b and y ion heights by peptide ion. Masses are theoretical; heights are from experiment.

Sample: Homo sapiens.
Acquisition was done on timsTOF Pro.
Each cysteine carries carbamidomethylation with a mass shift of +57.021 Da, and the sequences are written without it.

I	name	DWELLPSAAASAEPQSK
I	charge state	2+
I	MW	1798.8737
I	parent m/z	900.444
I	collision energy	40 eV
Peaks
peak 431.16 / 68 "b3"
peak 459.26 / 19 "y4"
peak 544.24 / 100 "b4"
peak 588.30 / 37 "y5"
peak 657.32 / 47 "b5"
peak 659.34 / 81 "y6"
peak 746.37 / 37 "y7"
peak 817.41 / 25 "y8"
peak 959.48 / 7 "y10"
peak 983.48 / 41 "b9"
peak 1046.51 / 39 "y11"
peak 1143.56 / 72 "y12"
peak 1256.65 / 35 "y13"
peak 1369.73 / 50 "y14"
$$$$

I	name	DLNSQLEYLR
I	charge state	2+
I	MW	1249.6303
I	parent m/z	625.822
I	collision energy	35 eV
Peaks
peak 229.12 / 52 "b2"
peak 288.20 / 55 "y2"
peak 451.27 / 80 "y3"
peak 580.31 / 100 "y4"
peak 693.39 / 76 "y5"
peak 821.45 / 40 "y6"
peak 908.48 / 28 "y7"
peak 1022.53 / 72 "y8"
$$$$

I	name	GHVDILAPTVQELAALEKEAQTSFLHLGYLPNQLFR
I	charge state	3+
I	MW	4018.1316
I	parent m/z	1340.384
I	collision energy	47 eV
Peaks
peak 294.16 / 29 "b3"
peak 409.18 / 68 "b4"
peak 522.27 / 71 "b5"
peak 635.35 / 42 "b6"
peak 706.39 / 100 "b7"
peak 852.96 / 8 "y14^2"
peak 904.49 / 34 "b9"
peak 1657.38 / 9 "y29^2"
$$$$

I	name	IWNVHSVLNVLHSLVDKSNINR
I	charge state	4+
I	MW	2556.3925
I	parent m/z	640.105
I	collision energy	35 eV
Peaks
peak 289.16 / 73 "y2"
peak 300.17 / 46 "b2"
peak 366.21 / 80 "y6^2"
peak 402.25 / 34 "y3"
peak 414.21 / 20 "b3"
peak 516.29 / 70 "y4"
peak 532.29 / 63 "b9^2"
peak 573.32 / 100 "y10^2"
peak 603.32 / 60 "y5"
peak 638.36 / 15 "b11^2"
peak 641.85 / 42 "y11^2"
peak 698.39 / 72 "y12^2"
peak 706.89 / 45 "b12^2"
peak 731.42 / 42 "y6"
peak 737.37 / 16 "b6"
peak 747.92 / 53 "y13^2"
peak 804.94 / 84 "y14^2"
peak 836.44 / 26 "b7"
peak 846.44 / 39 "y7"
peak 861.49 / 59 "y15^2"
peak 945.51 / 28 "y8"
peak 954.54 / 72 "y17^2"
peak 1023.07 / 74 "y18^2"
peak 1058.60 / 24 "y9"
peak 1063.57 / 65 "b9"
peak 1129.62 / 40 "y20^2"
peak 1145.63 / 32 "y10"
peak 1162.64 / 17 "b10"
peak 1282.69 / 18 "y11"
peak 1395.77 / 28 "y12"
$$$$

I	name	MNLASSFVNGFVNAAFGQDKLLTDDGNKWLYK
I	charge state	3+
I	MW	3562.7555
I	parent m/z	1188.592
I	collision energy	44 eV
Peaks
peak 359.17 / 43 "b3"
peak 517.24 / 65 "b5"
peak 609.34 / 59 "y4"
peak 751.34 / 50 "b7"
peak 850.41 / 78 "b8"
peak 854.95 / 85 "y14^2"
peak 908.50 / 62 "y7"
peak 1198.62 / 49 "y21^2"
peak 1239.60 / 100 "y10"
peak 1300.66 / 40 "y23^2"
$$$$

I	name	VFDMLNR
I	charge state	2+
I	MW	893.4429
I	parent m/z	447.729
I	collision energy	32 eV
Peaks
peak 247.14 / 20 "b2"
peak 289.16 / 35 "y2"
peak 362.17 / 33 "b3"
peak 402.25 / 53 "y3"
peak 533.29 / 43 "y4"
peak 648.31 / 100 "y5"
peak 795.38 / 90 "y6"
$$$$

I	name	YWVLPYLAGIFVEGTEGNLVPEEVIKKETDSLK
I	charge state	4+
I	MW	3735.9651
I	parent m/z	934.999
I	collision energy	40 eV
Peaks
peak 350.15 / 30 "b2"
peak 449.22 / 100 "b3"
peak 562.30 / 65 "b4"
peak 659.36 / 77 "b5"
peak 758.42 / 71 "y13^2"
peak 807.95 / 53 "y14^2"
peak 820.44 / 18 "y7"
peak 822.42 / 84 "b6"
peak 950.03 / 16 "y17^2"
peak 1093.58 / 87 "y20^2"
peak 1158.10 / 97 "y21^2"
peak 1176.65 / 44 "b10"
peak 1207.64 / 40 "y22^2"
peak 1281.17 / 63 "y23^2"
peak 1323.71 / 53 "b11"
peak 1366.22 / 70 "y25^2"
peak 1515.83 / 34 "y13"
$$$$

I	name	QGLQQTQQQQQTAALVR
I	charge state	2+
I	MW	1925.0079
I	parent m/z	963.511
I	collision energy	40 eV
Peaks
peak 274.19 / 53 "y2"
peak 299.17 / 58 "b3"
peak 427.23 / 100 "b4"
peak 458.31 / 45 "y4"
peak 529.35 / 47 "y5"
peak 555.29 / 44 "b5"
peak 758.45 / 36 "y7"
peak 784.39 / 34 "b7"
peak 886.51 / 35 "y8"
peak 1040.51 / 11 "b9"
peak 1539.75 / 13 "b14"
$$$$

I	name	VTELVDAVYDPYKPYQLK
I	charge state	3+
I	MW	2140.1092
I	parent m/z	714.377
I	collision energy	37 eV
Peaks
peak 330.17 / 84 "b3"
peak 388.26 / 21 "y3"
peak 443.25 / 26 "b4"
peak 518.79 / 66 "y8^2"
peak 542.32 / 22 "b5"
peak 551.32 / 20 "y4"
peak 576.31 / 22 "y9^2"
peak 648.37 / 33 "y5"
peak 657.84 / 48 "y10^2"
peak 707.37 / 39 "y11^2"
peak 742.89 / 23 "y12^2"
peak 776.47 / 24 "y6"
peak 800.41 / 100 "y13^2"
peak 849.94 / 39 "y14^2"
peak 906.48 / 39 "y15^2"
peak 941.47 / 22 "b16^2"
peak 971.00 / 33 "y16^2"
peak 1021.53 / 24 "y17^2"
peak 1036.58 / 22 "y8"
peak 1151.61 / 22 "y9"
peak 1314.67 / 21 "y10"
$$$$

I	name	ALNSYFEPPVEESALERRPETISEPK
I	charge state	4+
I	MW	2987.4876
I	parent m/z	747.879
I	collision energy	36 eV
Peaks
peak 386.20 / 100 "b4"
peak 549.27 / 69 "b5"
peak 671.36 / 90 "y11^2"
peak 803.41 / 9 "y7"
peak 825.38 / 65 "b7"
peak 871.46 / 59 "y15^2"
peak 1034.04 / 82 "y18^2"
peak 1082.57 / 67 "y19^2"
peak 1376.64 / 9 "b12"
$$$$

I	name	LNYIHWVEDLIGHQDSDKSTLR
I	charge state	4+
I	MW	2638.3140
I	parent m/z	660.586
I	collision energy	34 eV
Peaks
peak 288.20 / 5 "y2"
peak 302.69 / 6 "y5^2"
peak 389.25 / 49 "y3"
peak 403.72 / 62 "y7^2"
peak 414.21 / 60 "b6^2"
peak 476.28 / 33 "y4"
peak 504.28 / 30 "b4"
peak 593.79 / 65 "y10^2"
peak 604.38 / 12 "y5"
peak 622.30 / 100 "y11^2"
peak 641.34 / 40 "b5"
peak 642.32 / 17 "b10^2"
peak 678.85 / 48 "y12^2"
peak 806.44 / 50 "y7"
peak 906.96 / 20 "y16^2"
peak 921.46 / 5 "y8"
peak 926.49 / 26 "b7"
peak 1000.00 / 54 "y17^2"
peak 1068.53 / 49 "y18^2"
peak 1170.56 / 36 "b9"
peak 1243.60 / 33 "y11"
$$$$